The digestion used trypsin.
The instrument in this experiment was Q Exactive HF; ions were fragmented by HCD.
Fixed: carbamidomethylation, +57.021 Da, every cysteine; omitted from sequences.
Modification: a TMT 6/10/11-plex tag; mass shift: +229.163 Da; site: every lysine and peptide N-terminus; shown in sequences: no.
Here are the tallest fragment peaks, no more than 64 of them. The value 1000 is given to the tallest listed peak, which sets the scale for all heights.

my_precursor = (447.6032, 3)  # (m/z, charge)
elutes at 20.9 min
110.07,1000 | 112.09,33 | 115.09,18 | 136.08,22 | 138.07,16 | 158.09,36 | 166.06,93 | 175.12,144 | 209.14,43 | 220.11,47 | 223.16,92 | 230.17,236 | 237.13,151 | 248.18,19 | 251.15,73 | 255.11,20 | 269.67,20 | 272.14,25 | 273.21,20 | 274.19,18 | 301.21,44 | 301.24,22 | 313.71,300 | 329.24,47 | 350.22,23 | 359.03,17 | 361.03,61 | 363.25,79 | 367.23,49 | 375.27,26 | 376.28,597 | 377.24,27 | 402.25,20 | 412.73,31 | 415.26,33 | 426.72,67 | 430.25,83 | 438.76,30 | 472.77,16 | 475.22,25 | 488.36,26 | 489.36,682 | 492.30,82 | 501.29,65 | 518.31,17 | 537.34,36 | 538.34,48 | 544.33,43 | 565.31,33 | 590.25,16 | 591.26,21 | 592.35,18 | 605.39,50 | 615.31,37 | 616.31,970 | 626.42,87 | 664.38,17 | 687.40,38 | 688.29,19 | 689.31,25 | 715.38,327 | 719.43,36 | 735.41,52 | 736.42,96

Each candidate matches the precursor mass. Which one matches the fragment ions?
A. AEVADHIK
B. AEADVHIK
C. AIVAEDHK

B = AEADVHIK.

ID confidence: high, 99%
Peaks accounted for: y1 (376.28) | y2 (489.36) | y3 (626.42) | y3^2 (313.71) | y4^2 (363.25) | b1 (301.21) | b2 (430.25) | b3 (501.29) | b4 (616.31) | b5 (715.38) | b6^2 (426.72) | a1 (273.21) | a2 (402.25) | internal VH-CO (209.14) | internal HI-CO (223.16) | internal VH (237.13) | internal HI (251.15) | internal VHI (350.22) | imm(H) (110.07) | cleaved tag (230.17)